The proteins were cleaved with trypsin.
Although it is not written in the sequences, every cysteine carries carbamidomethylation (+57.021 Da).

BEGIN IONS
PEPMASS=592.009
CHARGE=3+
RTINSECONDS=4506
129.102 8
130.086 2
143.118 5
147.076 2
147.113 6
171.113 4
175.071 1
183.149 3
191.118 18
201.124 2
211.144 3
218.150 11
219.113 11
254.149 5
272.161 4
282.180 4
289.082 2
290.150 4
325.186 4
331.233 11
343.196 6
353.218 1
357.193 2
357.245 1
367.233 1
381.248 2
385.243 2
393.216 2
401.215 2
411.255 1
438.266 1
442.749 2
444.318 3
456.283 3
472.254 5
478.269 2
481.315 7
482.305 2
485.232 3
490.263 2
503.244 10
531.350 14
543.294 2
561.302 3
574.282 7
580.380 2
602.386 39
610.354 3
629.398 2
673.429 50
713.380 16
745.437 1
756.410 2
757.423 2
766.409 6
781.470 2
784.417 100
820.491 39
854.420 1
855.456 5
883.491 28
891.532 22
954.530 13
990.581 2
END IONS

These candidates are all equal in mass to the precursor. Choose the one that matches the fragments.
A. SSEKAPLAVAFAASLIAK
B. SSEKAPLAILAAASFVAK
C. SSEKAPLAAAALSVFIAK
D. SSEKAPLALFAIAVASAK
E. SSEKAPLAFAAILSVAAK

A, sequence SSEKAPLAVAFAASLIAK. Match counts for b and y ions: 17 for A, 8 for B, 10 for C, 8 for D and 8 for E.

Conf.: 0.99
Peak annotations:
129.102 → y_1-18
130.086 → y_1-17
143.118 → int AV-28
147.076 → a_2
147.113 → y_1
171.113 → int AV
175.071 → b_2
183.149 → int PL-28
191.118 → int AF-28
201.124 → y_2-17
211.144 → int PL
218.150 → y_2
219.113 → int AF
254.149 → int ASL-18
272.161 → int ASL
282.180 → int APL
290.150 → int AFA
331.233 → y_3
343.196 → int AASL
353.218 → int APLA
357.193 → b_7^2+
381.248 → int PLAV
385.243 → int ASLI
444.318 → y_4
485.232 → b_5-18
503.244 → b_5
531.350 → y_5
602.386 → y_6
673.429 → y_7
713.380 → b_7
766.409 → b_8-18
784.417 → b_8
820.491 → y_8
883.491 → b_9
891.532 → y_9
954.530 → b_10
990.581 → y_10